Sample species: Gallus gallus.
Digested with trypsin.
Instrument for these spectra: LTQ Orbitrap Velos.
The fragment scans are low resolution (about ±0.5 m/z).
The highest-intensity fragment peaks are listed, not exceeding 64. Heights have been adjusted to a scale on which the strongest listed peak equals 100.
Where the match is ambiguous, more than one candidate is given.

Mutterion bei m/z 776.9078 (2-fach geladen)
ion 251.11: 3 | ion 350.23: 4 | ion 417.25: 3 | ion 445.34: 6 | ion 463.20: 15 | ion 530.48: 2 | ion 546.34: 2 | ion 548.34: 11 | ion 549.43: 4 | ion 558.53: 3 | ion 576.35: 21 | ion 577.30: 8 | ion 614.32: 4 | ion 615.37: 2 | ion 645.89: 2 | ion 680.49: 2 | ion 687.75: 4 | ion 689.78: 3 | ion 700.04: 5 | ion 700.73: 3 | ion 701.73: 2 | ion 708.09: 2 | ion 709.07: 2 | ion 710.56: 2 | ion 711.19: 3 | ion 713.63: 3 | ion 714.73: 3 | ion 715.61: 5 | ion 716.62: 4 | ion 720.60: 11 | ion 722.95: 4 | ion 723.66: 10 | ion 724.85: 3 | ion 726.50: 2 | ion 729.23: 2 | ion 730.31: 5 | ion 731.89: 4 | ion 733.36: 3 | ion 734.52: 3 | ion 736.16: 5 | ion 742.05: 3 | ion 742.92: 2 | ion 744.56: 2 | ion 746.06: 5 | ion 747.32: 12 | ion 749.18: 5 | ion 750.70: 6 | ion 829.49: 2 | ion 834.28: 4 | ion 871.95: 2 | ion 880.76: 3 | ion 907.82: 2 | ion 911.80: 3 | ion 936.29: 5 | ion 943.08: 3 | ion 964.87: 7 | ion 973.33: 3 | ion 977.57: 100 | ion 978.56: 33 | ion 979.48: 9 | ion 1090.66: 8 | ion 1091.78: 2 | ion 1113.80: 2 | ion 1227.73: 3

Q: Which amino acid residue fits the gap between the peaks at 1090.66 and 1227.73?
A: Peak-to-peak difference 137.07; matches histidine (H), residue mass 137.06.

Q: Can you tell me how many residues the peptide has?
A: The peptide has 13 residues.

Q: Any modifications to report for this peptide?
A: The answer is no.

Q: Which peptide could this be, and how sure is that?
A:
1) IPDHIPQYTAELR, probability 99%

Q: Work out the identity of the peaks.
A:
417.25  y3
977.57  y8
1090.66  y9
1227.73  y10
720.60  y12^2+
463.20  b4
576.35  b5
734.52  y6-H2O
445.34  b4-H2O
548.34  a5
577.30  b5 M+1
978.56  y8 M+1
1091.78  y9 M+1

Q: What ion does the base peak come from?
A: Peak at m/z 977.57, assigned y8: the last 8 residues (PQYTAELR), charge 1+.

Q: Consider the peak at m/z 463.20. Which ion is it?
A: That's b4 at m/z 463.20, in other words the first 4 residues (IPDH), charge 1+.

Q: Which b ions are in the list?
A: b4 and b5.